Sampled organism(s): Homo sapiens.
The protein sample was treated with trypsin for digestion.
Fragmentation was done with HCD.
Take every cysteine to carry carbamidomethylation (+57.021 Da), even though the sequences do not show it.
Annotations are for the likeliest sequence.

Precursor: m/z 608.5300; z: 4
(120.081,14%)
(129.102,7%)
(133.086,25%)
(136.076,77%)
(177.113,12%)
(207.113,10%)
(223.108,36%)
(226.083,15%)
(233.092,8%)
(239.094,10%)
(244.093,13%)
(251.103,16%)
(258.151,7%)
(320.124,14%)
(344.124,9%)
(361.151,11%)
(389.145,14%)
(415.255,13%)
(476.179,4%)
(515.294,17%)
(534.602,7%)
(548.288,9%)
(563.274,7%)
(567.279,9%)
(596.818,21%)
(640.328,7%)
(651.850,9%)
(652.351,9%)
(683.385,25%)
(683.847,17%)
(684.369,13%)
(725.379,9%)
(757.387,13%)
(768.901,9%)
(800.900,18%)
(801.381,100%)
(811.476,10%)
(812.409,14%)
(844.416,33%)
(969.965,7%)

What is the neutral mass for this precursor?
Multiplying (m/z − 1.00728) by 4 gives a neutral mass of 2430.091 Da.

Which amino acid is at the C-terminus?
Arginine, written R.

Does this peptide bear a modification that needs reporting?
Modified: yes (oxidation on M14).

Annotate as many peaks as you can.
515.294 = y5, 258.151 = y5 2+, 683.385 = y7, 811.476 = y8, 548.288 = y10 2+, 596.818 = y11 2+, 640.328 = y12 2+, 683.847 = y13 2+, 757.387 = y14 2+, 800.900 = y15 2+, 844.416 = y16 2+, 563.274 = y16 3+, 244.093 = b2, 651.850 = y13-CH4SO 2+, 768.901 = y15-CH4SO 2+, 226.083 = b2-H2O, 389.145 = b3-H2O, 476.179 = b4-H2O, 223.108 = int(YS-CO), 233.092 = int(YS-H2O), 251.103 = int(YS), 120.081 = imm(F), 136.076 = imm(Y), 652.351 = y13-CH4SO 2+ isotope

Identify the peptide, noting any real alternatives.
  ENYSSYSSFSSPHM(+15.99)KPAPVGSR (near certain)

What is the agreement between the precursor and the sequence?
Calculation gives m/z 608.5300, hence an error of -0.1 ppm.